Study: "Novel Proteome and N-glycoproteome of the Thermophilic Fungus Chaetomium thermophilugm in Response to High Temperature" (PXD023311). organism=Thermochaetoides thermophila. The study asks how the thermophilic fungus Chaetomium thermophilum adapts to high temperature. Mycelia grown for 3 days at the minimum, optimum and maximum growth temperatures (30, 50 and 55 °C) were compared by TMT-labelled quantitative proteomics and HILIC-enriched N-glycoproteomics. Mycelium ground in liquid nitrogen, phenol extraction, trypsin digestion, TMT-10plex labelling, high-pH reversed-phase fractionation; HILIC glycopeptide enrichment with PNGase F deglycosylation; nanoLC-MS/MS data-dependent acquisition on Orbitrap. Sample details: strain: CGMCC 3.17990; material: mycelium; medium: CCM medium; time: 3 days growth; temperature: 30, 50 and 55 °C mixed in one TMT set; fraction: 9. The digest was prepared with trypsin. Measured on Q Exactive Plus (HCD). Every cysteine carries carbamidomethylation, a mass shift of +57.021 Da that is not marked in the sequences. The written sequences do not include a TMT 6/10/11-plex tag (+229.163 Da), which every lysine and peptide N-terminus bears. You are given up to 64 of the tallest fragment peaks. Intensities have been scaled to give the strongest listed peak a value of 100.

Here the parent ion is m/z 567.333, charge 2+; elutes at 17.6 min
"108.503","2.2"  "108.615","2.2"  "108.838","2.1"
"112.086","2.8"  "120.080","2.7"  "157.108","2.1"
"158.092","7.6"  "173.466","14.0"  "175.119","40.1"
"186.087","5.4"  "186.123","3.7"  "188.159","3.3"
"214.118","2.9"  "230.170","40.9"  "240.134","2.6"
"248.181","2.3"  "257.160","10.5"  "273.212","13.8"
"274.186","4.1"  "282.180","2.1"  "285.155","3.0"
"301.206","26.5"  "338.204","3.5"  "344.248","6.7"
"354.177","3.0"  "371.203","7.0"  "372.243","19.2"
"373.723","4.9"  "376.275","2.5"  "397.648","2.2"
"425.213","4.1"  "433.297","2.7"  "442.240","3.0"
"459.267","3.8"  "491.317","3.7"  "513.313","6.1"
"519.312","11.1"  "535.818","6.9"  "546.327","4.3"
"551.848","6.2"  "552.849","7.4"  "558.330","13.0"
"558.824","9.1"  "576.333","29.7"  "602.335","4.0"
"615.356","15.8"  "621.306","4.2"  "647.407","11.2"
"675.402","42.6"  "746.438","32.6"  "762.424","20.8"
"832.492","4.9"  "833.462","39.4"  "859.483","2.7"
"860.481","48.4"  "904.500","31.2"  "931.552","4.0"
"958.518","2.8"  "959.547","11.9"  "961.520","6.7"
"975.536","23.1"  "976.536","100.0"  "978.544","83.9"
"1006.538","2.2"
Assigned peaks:
860.481,b7+
675.402,b5+
230.170,cleaved tag
175.119,y1+
833.462,y8+
746.438,b6+
576.333,b4+
301.206,b1+
762.424,y7+
372.243,b2+
615.356,y6+
273.212,a1+
558.330,y5+
959.547,b8+
647.407,a5+
519.312,b3+
257.160,y2-NH3+
558.824,parent-NH3++
158.092,y1-NH3+
371.203,y3-NH3+
344.248,a2+
186.087,internal AN
832.492,a7+
274.186,y2+
931.552,a8+
459.267,y4+
186.123,internal NV-CO
491.317,a3+
442.240,y4-NH3+
285.155,internal VAN
214.118,internal NV
112.086,imm. R-NH3
120.080,imm. F
157.108,y1-H2O+
Matches:
- AAFGVANVR (near certain, 99%)
Formula: C48[13C]4H85N14[15N]O13; Matched intensity: 59%; Bonds covered: 8 of 8; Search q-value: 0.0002; Taxon: Chaetomium thermophilum; Observed mass: 1132.651 Da; Residues the ladder does not order: none